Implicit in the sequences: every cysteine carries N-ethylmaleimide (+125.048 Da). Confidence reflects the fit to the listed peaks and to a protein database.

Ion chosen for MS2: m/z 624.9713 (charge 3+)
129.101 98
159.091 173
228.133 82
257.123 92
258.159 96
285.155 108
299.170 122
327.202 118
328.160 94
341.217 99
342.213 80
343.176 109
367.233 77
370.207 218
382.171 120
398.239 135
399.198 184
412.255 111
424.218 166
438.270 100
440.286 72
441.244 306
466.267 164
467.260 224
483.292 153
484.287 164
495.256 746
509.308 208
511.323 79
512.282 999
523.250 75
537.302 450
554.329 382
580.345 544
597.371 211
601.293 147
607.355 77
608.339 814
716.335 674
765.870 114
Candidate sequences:
#1 GVWVPAYHAYQPGGEGGK 60%
#2 anything else 40%
Measured neutral mass: 1871.892 Da
Marked peaks:
129.101 98 a2+
159.091 173 immonium W
228.133 82 unassigned
257.123 92 unassigned
258.159 96 unassigned
285.155 108 unassigned
299.170 122 unassigned
327.202 118 unassigned
328.160 94 unassigned
341.217 99 unassigned
342.213 80 unassigned
343.176 109 b3+
367.233 77 unassigned
370.207 218 unassigned
382.171 120 unassigned
398.239 135 unassigned
399.198 184 unassigned
412.255 111 unassigned
424.218 166 unassigned
438.270 100 unassigned
440.286 72 unassigned
441.244 306 unassigned
466.267 164 unassigned
467.260 224 unassigned
483.292 153 unassigned
484.287 164 unassigned
495.256 746 unassigned
509.308 208 unassigned
511.323 79 unassigned
512.282 999 unassigned
523.250 75 unassigned
537.302 450 unassigned
554.329 382 unassigned
580.345 544 unassigned
597.371 211 unassigned
601.293 147 y7+
607.355 77 unassigned
608.339 814 unassigned
716.335 674 y14++
765.870 114 y15++

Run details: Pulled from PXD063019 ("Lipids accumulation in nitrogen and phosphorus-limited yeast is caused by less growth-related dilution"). Species listed for the study: Yarrowia lipolytica and Rhodotorula toruloides. Sample conditions: strain: IFO0880; material: cells; method: label-free data-dependent acquisition, Orbitrap Fusion Lumos. The peptides result from digestion with trypsin. Acquired with HCD fragmentation.